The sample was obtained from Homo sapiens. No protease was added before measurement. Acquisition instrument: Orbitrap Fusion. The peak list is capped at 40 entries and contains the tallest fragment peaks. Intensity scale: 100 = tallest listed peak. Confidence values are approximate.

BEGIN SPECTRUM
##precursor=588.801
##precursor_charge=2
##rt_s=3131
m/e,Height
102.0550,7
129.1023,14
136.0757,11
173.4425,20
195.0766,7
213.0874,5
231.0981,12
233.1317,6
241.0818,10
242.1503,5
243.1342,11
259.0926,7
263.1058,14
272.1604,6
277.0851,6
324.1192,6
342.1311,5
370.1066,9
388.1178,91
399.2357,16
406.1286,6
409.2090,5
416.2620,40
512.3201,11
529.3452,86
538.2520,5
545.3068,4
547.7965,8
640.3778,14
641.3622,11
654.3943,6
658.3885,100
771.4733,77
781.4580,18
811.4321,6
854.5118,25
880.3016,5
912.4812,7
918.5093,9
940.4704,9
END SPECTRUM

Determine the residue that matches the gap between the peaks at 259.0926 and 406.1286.
The peaks are 147.0360 apart, matching methionine (M) with oxidation with residue mass 147.0354.

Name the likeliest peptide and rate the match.
EEM[+15.9949]LEIRQL
How sure: very high

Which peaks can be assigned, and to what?
416.26 y3; 529.35 y4; 658.39 y5; 771.47 y6; 918.51 y7; 259.09 b2; 406.13 b3; 242.15 y2-H2O; 243.13 y2-NH3; 399.24 y3-NH3; 512.32 y4-NH3; 640.38 y5-H2O; 641.36 y5-NH3; 854.51 y7-CH4SO; 241.08 b2-H2O; 342.13 b3-CH4SO; 388.12 b3-H2O; 102.06 a1; 231.10 a2; 277.09 internal EM[+15.9949]

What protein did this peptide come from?
GTP-binding protein 4 (GTPBP4, Q9BZE4), residues 475 to 483.

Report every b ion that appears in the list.
b2 and b3.